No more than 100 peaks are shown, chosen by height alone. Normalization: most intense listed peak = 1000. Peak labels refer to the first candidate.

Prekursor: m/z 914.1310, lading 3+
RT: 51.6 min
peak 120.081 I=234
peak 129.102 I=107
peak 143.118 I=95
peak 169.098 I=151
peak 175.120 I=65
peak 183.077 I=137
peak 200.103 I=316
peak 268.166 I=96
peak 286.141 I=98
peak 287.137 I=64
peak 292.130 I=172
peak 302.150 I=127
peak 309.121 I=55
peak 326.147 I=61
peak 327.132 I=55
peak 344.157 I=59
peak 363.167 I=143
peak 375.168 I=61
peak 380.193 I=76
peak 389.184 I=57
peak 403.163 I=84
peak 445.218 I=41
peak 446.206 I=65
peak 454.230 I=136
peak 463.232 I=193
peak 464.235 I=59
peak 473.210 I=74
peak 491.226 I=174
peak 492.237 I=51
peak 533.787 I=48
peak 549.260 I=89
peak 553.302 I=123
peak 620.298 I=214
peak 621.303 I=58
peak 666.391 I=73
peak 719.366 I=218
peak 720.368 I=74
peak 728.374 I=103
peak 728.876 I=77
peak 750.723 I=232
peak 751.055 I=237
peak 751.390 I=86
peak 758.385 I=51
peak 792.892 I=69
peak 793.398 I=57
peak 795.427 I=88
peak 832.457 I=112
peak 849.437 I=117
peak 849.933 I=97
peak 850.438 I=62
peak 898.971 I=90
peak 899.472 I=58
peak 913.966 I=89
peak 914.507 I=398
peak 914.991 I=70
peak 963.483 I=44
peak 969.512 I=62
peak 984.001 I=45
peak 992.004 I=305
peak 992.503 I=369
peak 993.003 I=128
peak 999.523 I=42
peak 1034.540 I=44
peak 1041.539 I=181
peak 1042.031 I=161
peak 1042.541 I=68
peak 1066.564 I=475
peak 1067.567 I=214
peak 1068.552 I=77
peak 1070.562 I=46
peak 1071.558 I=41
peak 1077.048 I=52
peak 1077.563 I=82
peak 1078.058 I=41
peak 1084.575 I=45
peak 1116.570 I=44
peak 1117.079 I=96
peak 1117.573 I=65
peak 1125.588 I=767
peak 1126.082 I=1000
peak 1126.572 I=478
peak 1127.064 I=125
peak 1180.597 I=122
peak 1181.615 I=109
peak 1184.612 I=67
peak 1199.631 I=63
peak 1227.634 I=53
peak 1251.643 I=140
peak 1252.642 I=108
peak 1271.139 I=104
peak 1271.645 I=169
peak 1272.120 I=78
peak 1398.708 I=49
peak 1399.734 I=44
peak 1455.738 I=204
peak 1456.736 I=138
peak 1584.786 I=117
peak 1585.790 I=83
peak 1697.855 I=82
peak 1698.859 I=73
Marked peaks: y1 at 175.120, y3 at 492.237, y4 at 549.260, y5 at 620.298, y6 at 719.366, y7 at 832.457, y8 at 969.512, y9 at 1066.564, y9++ at 533.787, y10 at 1180.597, y11 at 1251.643, y12 at 1398.708, y13 at 1455.738, y13++ at 728.374, y14 at 1584.786, y14++ at 792.892, y15 at 1697.855, y15++ at 849.437, y16++ at 898.971, y17++ at 963.483, y18++ at 992.004, y19++ at 1041.539, y20++ at 1077.048, y21++ at 1125.588, y23++ at 1227.634, y24++ at 1271.139, b2 at 200.103, b3 at 287.137, b4 at 344.157, b5 at 491.226, b8 at 758.385, y20-NH3++ at 1068.552, y21-NH3++ at 1117.079, b2-NH3 at 183.077, b4-H2O at 326.147, b4-NH3 at 327.132, b5-H2O at 473.210, b23-NH3++ at 1116.570, a5 at 463.232, internal PA at 169.098, internal PAV at 268.166, internal VGE at 286.141, internal SGF at 292.130, internal GFP at 302.150, internal SGFP at 389.184, internal PAVGE at 454.230, internal PAVGEV at 553.302, imm. F at 120.081, a5 13C at 464.235, y5 13C at 621.303, y6 13C at 720.368, y13++ 13C at 728.876, y14++ 13C at 793.398, y15++ 13C at 849.933, y15++ 13C2 at 850.438, y16++ 13C at 899.472, y18++ 13C at 992.503, y18++ 13C2 at 993.003, y19++ 13C at 1042.031, y19++ 13C2 at 1042.541, y9 13C at 1067.567, y21-NH3++ 13C at 1117.573, y21++ 13C at 1126.082, y11 13C at 1252.642, y24++ 13C at 1271.645, y13 13C at 1456.736, y14 13C at 1585.790, y15 13C at 1698.859
Leading candidate: AQSGFPAVGEVLEGFANPHLVAGWMR, 99%
Mods: none; Formula: C125H186N34O34S; Precursor error: +4.4 ppm; Intensity explained: 74%; Backbone bonds with an ion: 23 of 25; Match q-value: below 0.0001; From protein: Fructose-1,6-bisphosphate aldolase/phosphatase (fbp, Q6M0F4); Protein positions: 241-266; Precursor neutral mass: 2739.371 Da; Residues the ladder does not order: A1-Q2, W24-M25

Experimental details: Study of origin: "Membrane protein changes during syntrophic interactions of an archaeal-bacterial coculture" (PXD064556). Species listed for the study: Nitratidesulfovibrio vulgaris str. Hildenborough and Methanococcus maripaludis S2. enzyme=trypsin. Precursors were fragmented using HCD; instrument: Orbitrap Exploris 480.